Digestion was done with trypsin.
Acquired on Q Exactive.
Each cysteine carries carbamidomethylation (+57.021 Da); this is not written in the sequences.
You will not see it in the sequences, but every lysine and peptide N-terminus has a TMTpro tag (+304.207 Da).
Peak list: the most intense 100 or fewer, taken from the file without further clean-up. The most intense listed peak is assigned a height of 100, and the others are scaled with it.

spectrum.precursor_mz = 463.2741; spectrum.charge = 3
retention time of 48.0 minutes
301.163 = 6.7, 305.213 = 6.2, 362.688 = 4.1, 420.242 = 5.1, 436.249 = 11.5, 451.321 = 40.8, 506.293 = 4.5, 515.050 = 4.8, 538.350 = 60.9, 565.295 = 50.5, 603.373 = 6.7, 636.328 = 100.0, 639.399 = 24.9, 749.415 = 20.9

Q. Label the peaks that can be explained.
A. 451.321 y1, 538.350 y2, 639.399 y3, 436.249 b1, 565.295 b2, 636.328 b3, 749.415 b4, 305.213 tag ion

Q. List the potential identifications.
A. MEALTSK - secure

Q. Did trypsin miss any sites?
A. No, none.